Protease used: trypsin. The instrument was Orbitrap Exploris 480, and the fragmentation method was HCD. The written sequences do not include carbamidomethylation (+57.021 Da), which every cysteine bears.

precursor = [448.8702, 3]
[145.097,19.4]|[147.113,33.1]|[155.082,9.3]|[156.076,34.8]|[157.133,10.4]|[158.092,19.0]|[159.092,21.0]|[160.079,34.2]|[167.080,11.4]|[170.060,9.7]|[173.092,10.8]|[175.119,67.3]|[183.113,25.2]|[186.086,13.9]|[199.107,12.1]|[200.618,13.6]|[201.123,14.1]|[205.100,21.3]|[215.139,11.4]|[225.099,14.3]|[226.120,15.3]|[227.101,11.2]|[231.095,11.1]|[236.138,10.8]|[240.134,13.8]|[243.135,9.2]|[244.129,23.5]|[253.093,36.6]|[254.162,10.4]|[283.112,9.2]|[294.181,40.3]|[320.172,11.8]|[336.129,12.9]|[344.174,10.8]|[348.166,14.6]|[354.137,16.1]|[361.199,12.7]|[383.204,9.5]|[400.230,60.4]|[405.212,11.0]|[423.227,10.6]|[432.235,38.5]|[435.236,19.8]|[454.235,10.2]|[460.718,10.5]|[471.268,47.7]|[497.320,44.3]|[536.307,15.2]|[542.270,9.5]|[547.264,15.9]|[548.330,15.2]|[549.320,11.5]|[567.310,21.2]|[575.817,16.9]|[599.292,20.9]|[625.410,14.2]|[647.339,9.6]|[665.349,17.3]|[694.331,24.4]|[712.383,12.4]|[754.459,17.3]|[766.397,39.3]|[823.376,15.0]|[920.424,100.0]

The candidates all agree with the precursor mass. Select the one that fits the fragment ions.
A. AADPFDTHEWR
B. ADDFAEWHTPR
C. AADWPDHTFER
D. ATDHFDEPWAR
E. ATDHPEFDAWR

E: ATDHPEFDAWR. Matched b and y ions by option: 2 for A, 1 for B, 2 for C, 5 for D and 9 for E.

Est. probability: 0.99
Ions assigned:
175.119,y_1
361.199,y_2
432.235,y_3
547.264,y_4
694.331,y_5
823.376,y_6
920.424,y_7
460.718,y_7^2
173.092,b_2
158.092,y_1-17
344.174,y_2-17
155.082,b_2-18
145.097,a_2
159.092,imm(W)